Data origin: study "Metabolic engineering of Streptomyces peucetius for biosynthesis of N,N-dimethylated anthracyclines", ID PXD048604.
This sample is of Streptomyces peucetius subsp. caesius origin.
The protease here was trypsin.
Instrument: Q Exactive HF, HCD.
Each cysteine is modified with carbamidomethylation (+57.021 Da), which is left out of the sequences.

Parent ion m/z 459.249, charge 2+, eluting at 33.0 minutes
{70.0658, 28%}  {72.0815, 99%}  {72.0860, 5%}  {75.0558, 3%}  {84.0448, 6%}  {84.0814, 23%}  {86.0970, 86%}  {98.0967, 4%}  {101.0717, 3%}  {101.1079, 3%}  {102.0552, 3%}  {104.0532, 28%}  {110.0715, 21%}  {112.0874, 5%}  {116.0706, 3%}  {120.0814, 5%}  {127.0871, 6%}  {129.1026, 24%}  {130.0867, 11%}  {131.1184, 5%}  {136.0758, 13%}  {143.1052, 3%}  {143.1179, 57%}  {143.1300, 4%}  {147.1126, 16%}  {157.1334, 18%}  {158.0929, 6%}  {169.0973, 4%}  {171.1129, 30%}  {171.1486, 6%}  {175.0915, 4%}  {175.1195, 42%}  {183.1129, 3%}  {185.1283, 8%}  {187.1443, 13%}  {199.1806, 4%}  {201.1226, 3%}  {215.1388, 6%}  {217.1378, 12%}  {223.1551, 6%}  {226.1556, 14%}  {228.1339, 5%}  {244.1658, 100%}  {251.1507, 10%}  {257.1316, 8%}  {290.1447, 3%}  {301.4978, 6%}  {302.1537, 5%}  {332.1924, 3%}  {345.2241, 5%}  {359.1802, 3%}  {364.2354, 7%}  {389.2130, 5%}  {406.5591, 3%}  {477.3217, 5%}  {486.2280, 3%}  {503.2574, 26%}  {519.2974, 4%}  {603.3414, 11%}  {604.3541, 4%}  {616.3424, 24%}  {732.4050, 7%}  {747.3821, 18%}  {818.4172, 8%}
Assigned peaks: 175.12 -> y1 | 290.14 -> y2 | 389.21 -> y3 | 503.26 -> y4 | 616.34 -> y5 | 747.38 -> y6 | 818.42 -> y7 | 171.11 -> b2 | 302.15 -> b3 | 158.09 -> y1-NH3 | 486.23 -> y4-NH3 | 143.12 -> a2 | 228.13 -> int. LN | 72.08 -> imm(V) | 86.10 -> imm(L/I) | 104.05 -> imm(M) | 112.09 -> imm(R-NH3)
Peptide: VAMLNVDR (0.99)
Formula: C38H68N12O12S
Matched intensity: 49%
Backbone bonds with an ion: 7 of 7
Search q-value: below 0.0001
Source protein: DNA polymerase I (polA, A0ABY6I3S5)
Location: 831-838
Neutral mass: 916.483 Da
Order not fixed by the main ion series: none